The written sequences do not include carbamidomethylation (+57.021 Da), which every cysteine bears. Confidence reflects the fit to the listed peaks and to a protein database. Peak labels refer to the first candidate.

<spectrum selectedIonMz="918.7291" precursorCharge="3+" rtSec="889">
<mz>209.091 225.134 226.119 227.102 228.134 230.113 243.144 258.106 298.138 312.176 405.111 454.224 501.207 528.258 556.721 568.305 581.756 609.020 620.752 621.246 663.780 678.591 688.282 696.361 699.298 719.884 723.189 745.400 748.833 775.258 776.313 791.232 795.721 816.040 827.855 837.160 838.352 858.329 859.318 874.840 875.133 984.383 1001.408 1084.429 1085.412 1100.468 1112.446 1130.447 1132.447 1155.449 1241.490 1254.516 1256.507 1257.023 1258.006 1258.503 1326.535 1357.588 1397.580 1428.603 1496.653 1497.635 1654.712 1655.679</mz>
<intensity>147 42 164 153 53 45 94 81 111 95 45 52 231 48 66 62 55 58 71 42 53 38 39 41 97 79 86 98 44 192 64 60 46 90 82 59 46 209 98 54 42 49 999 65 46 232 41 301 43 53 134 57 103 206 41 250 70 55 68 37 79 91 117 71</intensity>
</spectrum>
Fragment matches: {"y2": 312.18, "y4": 528.26, "y5": 688.28, "y8": 1001.41, "y8 2+": 501.21, "y9": 1130.45, "y10": 1258.50, "y11": 1357.59, "y12": 1428.60, "y14": 1654.71, "y14 2+": 827.86, "y21 2+": 1256.51, "b2": 243.14, "b5": 568.31, "b6": 696.36, "b9": 1100.47, "b11": 1326.54, "b11 2+": 663.78, "b12": 1397.58, "b12 2+": 699.30, "b13": 1496.65, "b13 2+": 748.83, "y8-NH3": 984.38, "y9-H2O": 1112.45, "y9-H2O 2+": 556.72, "y10-NH3": 1241.49, "y10-H2O 2+": 620.75, "y10-NH3 2+": 621.25, "y18-NH3 2+": 1085.41, "b2-H2O": 225.13, "b2-NH3": 226.12, "PE-H2O internal": 209.09, "PE internal": 227.10, "VQ internal": 228.13, "QE-CO internal": 230.11, "QE internal": 258.11, "PEA internal": 298.14, "PEVQ internal": 454.22}
Interpretation: NKPEVQCEDPEAVQEPESCSEHR
Confidence: 99%
Modifications: only the fixed ones | Theoretical neutral mass: 2753.1657 Da | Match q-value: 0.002 | Neutral mass: 2753.165 Da

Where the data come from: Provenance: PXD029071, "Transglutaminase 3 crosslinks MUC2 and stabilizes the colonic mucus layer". Species sampled: Mus musculus. The digest was prepared with trypsin. Note that the instrument was Q Exactive HF.